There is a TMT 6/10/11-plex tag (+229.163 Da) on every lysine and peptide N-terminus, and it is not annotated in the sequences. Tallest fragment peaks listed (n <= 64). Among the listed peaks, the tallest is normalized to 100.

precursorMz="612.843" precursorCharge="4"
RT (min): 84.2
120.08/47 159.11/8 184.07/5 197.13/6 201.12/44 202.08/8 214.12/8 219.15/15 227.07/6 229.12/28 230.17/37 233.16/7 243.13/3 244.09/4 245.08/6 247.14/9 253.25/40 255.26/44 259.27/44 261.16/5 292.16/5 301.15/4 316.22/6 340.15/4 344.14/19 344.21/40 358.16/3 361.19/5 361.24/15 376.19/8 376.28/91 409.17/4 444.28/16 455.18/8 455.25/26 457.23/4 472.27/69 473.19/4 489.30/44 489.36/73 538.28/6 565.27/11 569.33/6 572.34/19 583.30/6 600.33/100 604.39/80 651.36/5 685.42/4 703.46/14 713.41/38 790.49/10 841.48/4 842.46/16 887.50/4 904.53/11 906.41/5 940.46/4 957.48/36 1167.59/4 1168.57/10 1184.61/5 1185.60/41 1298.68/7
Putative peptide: NQQLQ[Deamidated]DLDLFVNSVDLK
Conf.: 50%
Not ruled out: NQQLQ[Deamidated]DLDIFVNSVDIK (confidence 50%)
Mass alone cannot separate the I and L versions.
Observed mass: 2447.343 Da
Explained peaks for the leading candidate: y1 +K 376.28, y2 +L 489.36, y3 +D 604.39, y4 +V 703.46, y5 +S 790.49, y6 +N 904.53, b1 +N 344.21, b2 +Q 472.27, b3 +Q 600.33, b4 +L 713.41, b5 +Q[Deamidated] 842.46, b6 +D 957.48, b8 +LD 1185.60, b9 +L 1298.68, y6-NH3 887.50, b2-NH3 455.25, b3-NH3 583.30, b6-NH3 940.46, b8-H2O 1167.59, b8-NH3 1168.57, a1 316.22, a2 444.28, a3 572.34, a4 685.42, NS-H2O internal 184.07, DL-CO internal 201.12, NS internal 202.08, FV-CO internal 219.15, DL internal 229.12, LF-CO internal 233.16, LQ[Deamidated] internal 243.13, Q[Deamidated]D internal 245.08, FV internal 247.14, LF internal 261.16, VNS internal 301.15, DLD internal 344.14, LQ[Deamidated]D internal 358.16, FVN internal 361.19, DLF internal 376.19, DLDL internal 457.23, Q[Deamidated]DLD internal 473.19, Imm-F 120.08, tag ion 230.17

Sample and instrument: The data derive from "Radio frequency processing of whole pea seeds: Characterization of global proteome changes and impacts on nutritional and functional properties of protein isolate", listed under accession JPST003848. Source species: Lathyrus oleraceus subsp. oleraceus. Sample details: material: seed protein isolate. Cleavage enzyme: trypsin. MS instrument: Q Exactive.